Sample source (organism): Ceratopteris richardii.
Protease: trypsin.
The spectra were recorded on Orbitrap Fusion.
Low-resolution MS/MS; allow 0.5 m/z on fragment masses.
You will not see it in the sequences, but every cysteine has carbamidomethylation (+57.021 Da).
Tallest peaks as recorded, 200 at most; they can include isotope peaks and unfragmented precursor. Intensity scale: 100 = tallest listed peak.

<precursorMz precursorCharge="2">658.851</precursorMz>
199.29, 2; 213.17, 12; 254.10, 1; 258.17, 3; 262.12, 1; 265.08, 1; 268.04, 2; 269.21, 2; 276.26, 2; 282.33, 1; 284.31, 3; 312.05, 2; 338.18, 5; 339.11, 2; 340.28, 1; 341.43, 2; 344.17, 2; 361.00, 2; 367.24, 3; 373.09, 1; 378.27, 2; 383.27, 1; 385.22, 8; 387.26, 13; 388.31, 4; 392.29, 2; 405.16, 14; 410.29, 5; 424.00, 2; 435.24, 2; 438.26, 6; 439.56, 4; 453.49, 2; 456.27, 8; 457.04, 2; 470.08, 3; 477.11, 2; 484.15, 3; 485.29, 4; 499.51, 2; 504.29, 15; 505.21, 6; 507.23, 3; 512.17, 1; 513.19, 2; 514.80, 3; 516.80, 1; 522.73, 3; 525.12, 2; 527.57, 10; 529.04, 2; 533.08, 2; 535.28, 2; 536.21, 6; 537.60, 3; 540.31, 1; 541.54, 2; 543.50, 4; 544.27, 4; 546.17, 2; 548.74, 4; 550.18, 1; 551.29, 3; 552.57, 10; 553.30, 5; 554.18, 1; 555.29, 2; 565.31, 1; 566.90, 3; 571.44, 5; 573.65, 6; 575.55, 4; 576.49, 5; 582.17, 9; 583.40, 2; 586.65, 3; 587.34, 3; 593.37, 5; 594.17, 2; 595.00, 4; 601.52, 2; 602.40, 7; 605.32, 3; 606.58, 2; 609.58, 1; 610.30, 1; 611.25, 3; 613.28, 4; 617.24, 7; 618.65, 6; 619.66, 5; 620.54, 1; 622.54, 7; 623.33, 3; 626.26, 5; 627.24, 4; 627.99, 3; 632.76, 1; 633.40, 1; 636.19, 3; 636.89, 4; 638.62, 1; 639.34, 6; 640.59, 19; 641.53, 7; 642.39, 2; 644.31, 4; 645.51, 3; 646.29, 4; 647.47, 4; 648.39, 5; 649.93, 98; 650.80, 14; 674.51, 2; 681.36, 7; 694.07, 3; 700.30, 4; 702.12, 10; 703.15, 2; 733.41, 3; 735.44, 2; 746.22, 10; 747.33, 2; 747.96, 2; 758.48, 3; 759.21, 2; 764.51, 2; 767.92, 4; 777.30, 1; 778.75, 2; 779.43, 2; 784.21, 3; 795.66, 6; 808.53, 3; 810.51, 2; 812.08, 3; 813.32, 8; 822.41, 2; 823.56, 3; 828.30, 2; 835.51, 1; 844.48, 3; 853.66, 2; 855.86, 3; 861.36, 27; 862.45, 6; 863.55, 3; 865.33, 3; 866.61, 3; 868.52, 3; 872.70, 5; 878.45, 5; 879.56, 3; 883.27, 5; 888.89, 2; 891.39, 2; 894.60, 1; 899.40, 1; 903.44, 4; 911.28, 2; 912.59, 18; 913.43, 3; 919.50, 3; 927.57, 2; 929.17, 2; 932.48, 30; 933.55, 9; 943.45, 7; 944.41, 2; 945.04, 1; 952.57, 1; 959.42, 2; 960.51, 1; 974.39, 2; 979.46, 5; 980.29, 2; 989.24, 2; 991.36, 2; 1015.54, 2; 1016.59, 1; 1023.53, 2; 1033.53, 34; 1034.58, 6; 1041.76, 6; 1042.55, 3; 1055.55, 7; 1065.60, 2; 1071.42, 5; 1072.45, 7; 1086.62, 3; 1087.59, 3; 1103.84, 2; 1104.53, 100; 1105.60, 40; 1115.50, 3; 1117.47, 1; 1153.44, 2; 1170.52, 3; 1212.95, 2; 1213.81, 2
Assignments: 1104.53 y10+, 649.93 parent-H2O++, 1105.60 y10+ iso1, 1033.53 y9+, 932.48 y8+, 861.36 y7+, 912.59 b9+, 504.29 y4+, 405.16 y3+, 387.26 y3-H2O+, 213.17 b2+, 746.22 y6+, 933.55 y8+ iso1, 385.22 b4+, 813.32 b8+, 456.27 b5+, 617.24 y5+, 438.26 b5-H2O+, 862.45 y7+ iso1, 1034.58 y9+ iso1, 505.21 y4+ iso1, 553.30 b6-H2O+, 388.31 y3-H2O+ iso1, 700.30 b7+, 367.24 b4-H2O+, 258.17 y2-H2O+, 1170.52 b11+, 913.43 b9+ iso1, 1023.53 b10-H2O+, 747.33 y6+ iso1, 554.18 b6-H2O+ iso1
Peptide call: LVATADELVEEK
Certainty: secure, 99%
Elemental formula: C57H97N13O22 | Monoisotopic mass: 1315.6871 Da | Explained intensity: 49% | Bond coverage: 9 of 11 | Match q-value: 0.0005 | From protein: Malate dehydrogenase (KP509_16G081700, A0A8T2T165)